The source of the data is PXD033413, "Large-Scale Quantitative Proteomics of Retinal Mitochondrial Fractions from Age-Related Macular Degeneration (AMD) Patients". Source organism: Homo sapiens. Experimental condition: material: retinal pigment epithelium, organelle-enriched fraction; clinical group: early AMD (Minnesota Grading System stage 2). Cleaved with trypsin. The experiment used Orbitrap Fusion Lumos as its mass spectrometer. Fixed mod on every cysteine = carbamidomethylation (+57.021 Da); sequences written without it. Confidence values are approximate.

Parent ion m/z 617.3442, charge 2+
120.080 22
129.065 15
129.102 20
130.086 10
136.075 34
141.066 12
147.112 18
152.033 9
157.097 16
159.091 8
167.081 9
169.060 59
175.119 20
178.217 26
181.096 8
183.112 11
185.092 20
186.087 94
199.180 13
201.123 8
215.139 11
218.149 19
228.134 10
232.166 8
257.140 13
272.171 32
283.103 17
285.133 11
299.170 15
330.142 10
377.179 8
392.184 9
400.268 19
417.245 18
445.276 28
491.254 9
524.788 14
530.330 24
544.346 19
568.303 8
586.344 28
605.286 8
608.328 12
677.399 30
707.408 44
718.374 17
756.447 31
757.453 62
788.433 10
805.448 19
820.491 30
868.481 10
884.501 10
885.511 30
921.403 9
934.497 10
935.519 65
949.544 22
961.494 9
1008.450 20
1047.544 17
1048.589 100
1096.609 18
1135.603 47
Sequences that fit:
1. GQLDLYVNIAK (99%)
Mods: none; Chemical formula: C56H92N14O17; Error: -2.1 ppm; Intensity explained: 35%; Backbone bonds with an ion: 8 of 10; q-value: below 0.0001; Organism: Homo sapiens; Neutral mass: 1232.674 Da; Order not fixed by the main ion series: G1-Q2, N8-I9
Ions assigned: 129.10 y1-H2O+, 130.09 y1-NH3+, 136.08 Imm-Y, 147.11 y1+, 169.06 b2-NH3+, 186.09 b2+, 201.12 y2-NH3+, 218.15 y2+, 299.17 b3+, 377.18 internal-YVN, 392.18 internal-DLY, 445.28 y4+, 544.35 y5+, 707.41 y6+, 820.49 y7+, 935.52 y8+